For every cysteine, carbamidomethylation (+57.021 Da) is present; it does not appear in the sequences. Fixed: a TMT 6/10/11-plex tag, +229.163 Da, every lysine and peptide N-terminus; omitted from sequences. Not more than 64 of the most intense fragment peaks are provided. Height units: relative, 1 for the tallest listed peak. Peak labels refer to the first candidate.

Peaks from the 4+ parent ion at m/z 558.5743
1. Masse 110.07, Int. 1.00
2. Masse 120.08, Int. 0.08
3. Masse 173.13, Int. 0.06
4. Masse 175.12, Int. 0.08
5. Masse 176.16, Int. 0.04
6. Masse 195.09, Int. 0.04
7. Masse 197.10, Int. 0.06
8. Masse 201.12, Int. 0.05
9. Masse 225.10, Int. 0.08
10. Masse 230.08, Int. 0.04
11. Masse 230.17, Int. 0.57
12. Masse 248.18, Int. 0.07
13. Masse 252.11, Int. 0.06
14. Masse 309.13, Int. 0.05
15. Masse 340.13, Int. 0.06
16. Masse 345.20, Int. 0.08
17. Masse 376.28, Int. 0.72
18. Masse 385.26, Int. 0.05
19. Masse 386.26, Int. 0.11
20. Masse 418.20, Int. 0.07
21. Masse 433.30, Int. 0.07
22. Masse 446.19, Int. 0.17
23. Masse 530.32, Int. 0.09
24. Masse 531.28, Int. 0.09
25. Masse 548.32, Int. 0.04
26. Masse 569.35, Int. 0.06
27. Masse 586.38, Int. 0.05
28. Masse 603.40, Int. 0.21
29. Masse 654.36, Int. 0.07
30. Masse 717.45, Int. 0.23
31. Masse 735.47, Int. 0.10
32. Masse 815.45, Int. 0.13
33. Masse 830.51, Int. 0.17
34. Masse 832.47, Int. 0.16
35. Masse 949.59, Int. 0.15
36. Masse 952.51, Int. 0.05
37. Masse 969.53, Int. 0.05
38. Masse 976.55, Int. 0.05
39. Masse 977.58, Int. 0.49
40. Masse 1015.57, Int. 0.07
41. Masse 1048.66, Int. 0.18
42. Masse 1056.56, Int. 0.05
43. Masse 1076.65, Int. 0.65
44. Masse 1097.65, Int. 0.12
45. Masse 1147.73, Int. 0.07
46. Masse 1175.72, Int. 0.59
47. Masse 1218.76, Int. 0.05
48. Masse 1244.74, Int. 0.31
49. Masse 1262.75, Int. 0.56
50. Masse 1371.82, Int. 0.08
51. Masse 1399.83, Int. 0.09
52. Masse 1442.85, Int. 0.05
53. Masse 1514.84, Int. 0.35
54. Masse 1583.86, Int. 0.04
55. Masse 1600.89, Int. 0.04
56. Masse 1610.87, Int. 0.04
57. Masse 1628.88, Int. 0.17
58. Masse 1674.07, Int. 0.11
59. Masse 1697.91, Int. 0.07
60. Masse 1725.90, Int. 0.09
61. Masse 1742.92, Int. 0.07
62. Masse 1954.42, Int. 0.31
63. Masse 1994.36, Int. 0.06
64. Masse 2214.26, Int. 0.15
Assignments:
376.28	y1 +K
603.40	y3 +NL
717.45	y4 +N
832.47	y5 +D
969.53	y6 +H
1056.56	y7 +S
345.20	b1 +D
830.51	b3 +KQ
977.58	b4 +F
1076.65	b5 +V
1175.72	b6 +V
1262.75	b7 +S
1514.84	b9 +HD
1628.88	b10 +N
1742.92	b11 +N
586.38	y3-17
815.45	y5-17
952.51	y6-17
530.32	b5-17^2+
1244.74	b7-18
1610.87	b10-18
1725.90	b11-17
949.59	a4
1048.66	a5
1147.73	a6
1600.89	a10
197.10	internal SH-28
225.10	internal SH
230.08	internal DN
340.13	internal SHD
110.07	Imm-H
120.08	Imm-F
230.17	tag ion
What it could be:
#1 DKQFVVSHDNNLK (prob. 0.99)
Mods: only the fixed ones; Chemical formula: C91[13C]12H166N23[15N]3O28; Calculated mass: 2230.2679 Da; Backbone bonds with an ion: 11 of 12; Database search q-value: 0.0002

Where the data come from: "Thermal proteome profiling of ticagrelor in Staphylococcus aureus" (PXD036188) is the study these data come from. Source species: Staphylococcus aureus. The sample: tmt mix: ticagrelor doses and temperatures (2D thermal proteome profiling). Enzymatic digestion was performed using trypsin. Spectrometer: Q Exactive.